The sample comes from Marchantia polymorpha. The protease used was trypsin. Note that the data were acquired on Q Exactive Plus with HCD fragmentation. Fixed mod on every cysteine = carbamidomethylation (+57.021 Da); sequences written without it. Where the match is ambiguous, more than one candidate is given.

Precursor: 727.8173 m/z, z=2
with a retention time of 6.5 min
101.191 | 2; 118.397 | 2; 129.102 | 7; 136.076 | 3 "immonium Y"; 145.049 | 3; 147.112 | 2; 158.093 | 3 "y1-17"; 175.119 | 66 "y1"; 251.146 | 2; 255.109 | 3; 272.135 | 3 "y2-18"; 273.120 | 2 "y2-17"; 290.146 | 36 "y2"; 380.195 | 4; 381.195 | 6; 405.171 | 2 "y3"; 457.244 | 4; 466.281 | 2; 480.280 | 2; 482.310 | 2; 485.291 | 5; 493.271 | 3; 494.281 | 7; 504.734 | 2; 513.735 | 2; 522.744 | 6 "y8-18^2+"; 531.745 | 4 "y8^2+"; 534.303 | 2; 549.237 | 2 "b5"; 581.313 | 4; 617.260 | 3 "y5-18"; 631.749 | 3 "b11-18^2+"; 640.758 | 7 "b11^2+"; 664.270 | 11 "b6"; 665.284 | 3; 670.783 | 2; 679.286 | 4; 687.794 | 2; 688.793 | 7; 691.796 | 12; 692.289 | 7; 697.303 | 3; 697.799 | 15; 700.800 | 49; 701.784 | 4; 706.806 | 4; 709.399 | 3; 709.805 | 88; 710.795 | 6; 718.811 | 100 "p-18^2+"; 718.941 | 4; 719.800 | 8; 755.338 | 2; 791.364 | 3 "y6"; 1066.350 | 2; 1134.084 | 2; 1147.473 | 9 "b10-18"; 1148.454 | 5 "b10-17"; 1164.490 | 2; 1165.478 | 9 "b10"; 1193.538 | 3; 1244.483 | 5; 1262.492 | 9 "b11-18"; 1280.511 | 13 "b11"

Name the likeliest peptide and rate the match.
YGGDRDRTEDDR (confidence 99%)

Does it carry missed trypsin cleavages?
Yes, 2: after R5 and R7.